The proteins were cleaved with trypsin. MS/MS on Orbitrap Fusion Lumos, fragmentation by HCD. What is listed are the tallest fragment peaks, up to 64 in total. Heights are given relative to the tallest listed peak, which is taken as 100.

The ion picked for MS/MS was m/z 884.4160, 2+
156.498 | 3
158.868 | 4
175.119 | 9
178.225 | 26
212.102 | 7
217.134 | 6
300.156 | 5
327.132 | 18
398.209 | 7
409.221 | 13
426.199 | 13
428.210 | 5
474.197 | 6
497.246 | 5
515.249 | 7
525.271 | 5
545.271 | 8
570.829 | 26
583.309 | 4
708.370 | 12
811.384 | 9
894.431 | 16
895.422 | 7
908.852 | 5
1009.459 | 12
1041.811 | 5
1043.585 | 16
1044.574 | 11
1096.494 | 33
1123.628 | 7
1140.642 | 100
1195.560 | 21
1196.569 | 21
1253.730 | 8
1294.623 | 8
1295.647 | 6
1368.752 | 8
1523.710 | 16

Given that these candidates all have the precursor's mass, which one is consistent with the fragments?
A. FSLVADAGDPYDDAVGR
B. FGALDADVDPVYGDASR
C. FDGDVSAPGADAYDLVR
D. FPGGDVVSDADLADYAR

Option D: FPGGDVVSDADLADYAR. The number of matched b and y ions is 1 for A, 1 for B, 1 for C and 10 for D.

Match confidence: near certain, 99%
Fragment annotation: 175.119 y1, 409.221 y3, 708.370 y6, 894.431 y8, 1009.459 y9, 1096.494 y10, 1195.560 y11, 1294.623 y12, 1523.710 y15, 474.197 b5, 217.134 a2, 212.102 int. PGG, 300.156 int. ADL, 327.132 int. PGGD, 426.199 int. PGGDV, 525.271 int. PGGDVV, 1196.569 y11 iso1